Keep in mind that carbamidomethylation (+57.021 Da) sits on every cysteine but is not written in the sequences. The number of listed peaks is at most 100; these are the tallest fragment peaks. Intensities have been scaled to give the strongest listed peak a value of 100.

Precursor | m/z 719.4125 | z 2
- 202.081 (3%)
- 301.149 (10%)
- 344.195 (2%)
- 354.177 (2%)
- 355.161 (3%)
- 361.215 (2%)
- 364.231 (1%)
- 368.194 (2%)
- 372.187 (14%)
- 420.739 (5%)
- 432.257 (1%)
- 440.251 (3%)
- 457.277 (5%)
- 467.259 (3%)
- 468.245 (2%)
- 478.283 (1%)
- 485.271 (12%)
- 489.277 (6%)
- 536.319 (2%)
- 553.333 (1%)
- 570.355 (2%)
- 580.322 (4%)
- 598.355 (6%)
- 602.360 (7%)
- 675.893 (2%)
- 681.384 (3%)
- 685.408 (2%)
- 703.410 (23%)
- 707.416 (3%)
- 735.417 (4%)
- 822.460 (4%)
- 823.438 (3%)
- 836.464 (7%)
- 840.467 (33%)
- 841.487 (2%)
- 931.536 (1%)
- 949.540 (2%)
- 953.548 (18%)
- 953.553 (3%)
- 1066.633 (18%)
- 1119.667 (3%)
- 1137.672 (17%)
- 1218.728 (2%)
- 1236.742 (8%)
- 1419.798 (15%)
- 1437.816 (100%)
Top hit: SNVALLHTLGASVR
Est. probability: 0.99
Modifications: none
Elemental formula: C62H108N20O19
Calculated monoisotopic mass: 1436.8100 Da
Precursor mass error: +0.3 ppm
Backbone bonds with an ion: 11 of 13
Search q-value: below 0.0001
Source protein: Aspartate carbamoyltransferase catalytic subunit (pyrB, Q9A5K4)
Protein positions: 193-206
Observed mass: 1436.810 Da
Assignments: 202.081 (b2); 301.149 (b3); 344.195 (y3-NH3); 354.177 (b4-H2O); 355.161 (b4-NH3); 361.215 (y3); 364.231 (internal LLH); 372.187 (b4); 420.739 (y8++); 432.257 (y4); 457.277 (a5); 467.259 (b5-H2O); 468.245 (b5-NH3); 485.271 (b5); 489.277 (y5); 598.355 (b6); 602.360 (y6); 675.893 (y13++); 685.408 (y7-H2O); 703.410 (y7); 707.416 (a7); 735.417 (b7); 822.460 (y8-H2O); 823.438 (y8-NH3); 836.464 (b8); 840.467 (y8); 931.536 (b9-H2O); 949.540 (b9); 953.553 (y9); 1066.633 (y10); 1119.667 (y11-H2O); 1137.672 (y11); 1218.728 (y12-H2O); 1236.742 (y12); 1437.816 (p)

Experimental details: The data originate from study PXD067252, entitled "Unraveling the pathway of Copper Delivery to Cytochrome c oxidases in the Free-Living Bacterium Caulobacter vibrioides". Material from Caulobacter vibrioides NA1000 was analysed. Conditions of this sample: strain: NA1000; material: whole cells. Enzyme used for proteolysis: trypsin. Mass spectrometer: timsTOF Pro.